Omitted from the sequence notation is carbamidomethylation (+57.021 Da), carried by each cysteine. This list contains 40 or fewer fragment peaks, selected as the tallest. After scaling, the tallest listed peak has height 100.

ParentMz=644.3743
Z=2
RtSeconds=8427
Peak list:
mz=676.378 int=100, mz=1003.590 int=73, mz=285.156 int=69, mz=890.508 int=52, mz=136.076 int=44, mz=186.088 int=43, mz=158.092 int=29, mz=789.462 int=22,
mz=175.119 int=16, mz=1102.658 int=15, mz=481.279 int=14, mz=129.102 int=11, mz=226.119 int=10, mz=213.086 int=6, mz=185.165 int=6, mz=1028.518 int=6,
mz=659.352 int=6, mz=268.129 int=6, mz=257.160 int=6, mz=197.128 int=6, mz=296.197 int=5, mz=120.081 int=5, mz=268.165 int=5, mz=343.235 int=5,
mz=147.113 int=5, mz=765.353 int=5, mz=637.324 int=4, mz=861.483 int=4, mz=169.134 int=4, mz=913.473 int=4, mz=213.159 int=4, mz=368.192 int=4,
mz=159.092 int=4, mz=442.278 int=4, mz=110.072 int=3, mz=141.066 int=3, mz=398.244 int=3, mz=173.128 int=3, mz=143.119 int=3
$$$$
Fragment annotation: 120.081 [F immonium], 158.092 [a2], 169.134 [internal PV-CO], 175.119 [y1], 185.165 [internal VL-CO], 186.088 [b2], 197.128 [internal PV], 213.159 [internal VL], 257.160 [a3], 268.129 [b3-NH3], 268.165 [internal PVA], 285.156 [b3], 398.244 [b4], 481.279 [b5-H2O], 659.352 [y6-NH3], 676.378 [y6], 789.462 [y7], 890.508 [y8], 1003.590 [y9], 1102.658 [y10]
Call: NAVLTIPVAFSR 99%
Molecular formula: C59H98N16O16
Intensity explained: 79%
Bonds covered: 6 of 11
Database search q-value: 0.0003
Observed mass: 1286.734 Da
Stretches of unproven order: N1-A2, P7-S11

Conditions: Protease used: trypsin. The experiment used Q Exactive as its mass spectrometer.